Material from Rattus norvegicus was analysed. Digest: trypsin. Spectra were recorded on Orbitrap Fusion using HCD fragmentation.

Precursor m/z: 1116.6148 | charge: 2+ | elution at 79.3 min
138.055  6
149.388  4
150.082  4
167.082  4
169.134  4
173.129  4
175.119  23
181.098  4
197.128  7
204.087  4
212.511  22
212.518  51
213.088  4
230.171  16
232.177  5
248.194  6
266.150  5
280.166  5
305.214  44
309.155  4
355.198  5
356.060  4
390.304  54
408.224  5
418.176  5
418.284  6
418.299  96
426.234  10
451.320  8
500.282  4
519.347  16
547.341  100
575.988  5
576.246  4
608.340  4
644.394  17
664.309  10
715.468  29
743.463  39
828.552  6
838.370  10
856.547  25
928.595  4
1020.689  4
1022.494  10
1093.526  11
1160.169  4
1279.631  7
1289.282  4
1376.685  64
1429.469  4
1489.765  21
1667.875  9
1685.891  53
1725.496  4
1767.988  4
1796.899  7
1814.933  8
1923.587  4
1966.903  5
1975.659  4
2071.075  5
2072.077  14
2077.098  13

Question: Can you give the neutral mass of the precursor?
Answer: 2231.215 Da, i.e. (m/z − 1.00728) × 2.

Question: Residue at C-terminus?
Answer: R, arginine.

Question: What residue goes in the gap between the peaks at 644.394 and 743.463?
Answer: The gap amounts to 99.069; the matching residue is valine (V) at residue mass 99.068.

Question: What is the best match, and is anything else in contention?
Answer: (tmtpro)-LEPVLPSVAALSSAGTMER
Reliability: firm, 99%

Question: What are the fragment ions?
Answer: 175.119 [y1+]; 664.309 [y6+]; 838.370 [y8+]; 1022.494 [y10+]; 1093.526 [y11+]; 1279.631 [y13+]; 1376.685 [y14+]; 1489.765 [y15+]; 1685.891 [y17+]; 1814.933 [y18+]; 418.299 [b1+]; 547.341 [b2+]; 644.394 [b3+]; 743.463 [b4+]; 856.547 [b5+]; 418.176 [y3-NH3+]; 576.246 [y5-NH3+]; 1667.875 [y17-H2O+]; 390.304 [a1+]; 519.347 [a2+]; 715.468 [a4+]; 828.552 [a5+]; 169.134 [internal PV-CO]; 197.128 [internal PV]; 355.198 [internal PSVA]; 426.234 [internal PSVAA]; 305.214 [tag ion]